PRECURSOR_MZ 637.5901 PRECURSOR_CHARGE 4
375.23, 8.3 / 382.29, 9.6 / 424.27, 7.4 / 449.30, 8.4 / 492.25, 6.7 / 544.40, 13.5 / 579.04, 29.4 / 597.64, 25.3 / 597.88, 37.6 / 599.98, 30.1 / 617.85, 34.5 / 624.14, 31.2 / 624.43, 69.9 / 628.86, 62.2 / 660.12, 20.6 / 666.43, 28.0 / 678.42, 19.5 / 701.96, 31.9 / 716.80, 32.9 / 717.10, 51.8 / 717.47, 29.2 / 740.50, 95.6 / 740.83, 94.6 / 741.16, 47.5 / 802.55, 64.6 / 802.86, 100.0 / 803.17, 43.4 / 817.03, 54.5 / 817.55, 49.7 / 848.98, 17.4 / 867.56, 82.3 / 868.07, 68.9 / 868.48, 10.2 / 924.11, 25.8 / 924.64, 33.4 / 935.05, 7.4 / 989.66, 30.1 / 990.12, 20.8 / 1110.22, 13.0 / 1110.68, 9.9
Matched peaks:
382.29 b5-H2O
544.40 y9(2+)
579.04 y15(3+)
599.98 b13-H2O(2+)
660.12 y17(3+)
666.43 y11(2+)
701.96 y12(2+)
717.10 y19(3+)
740.50 y20(3+)
802.55 y22(3+)
817.03 y14(2+)
867.56 y15(2+)
924.11 y16(2+)
989.66 y17(2+)
1110.22 y20(2+)
ID: AASVAGLMITTEAMITELPKKEDK - highly likely
PTMs: none
Backbone bonds with an ion: 10 of 23
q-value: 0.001
Measured neutral mass: 2546.331 Da

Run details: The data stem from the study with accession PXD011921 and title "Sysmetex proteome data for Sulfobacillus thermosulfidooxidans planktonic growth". The protease here was trypsin. MS instrument: LTQ Orbitrap Elite. MS2 resolution: low (0.5 m/z tolerance).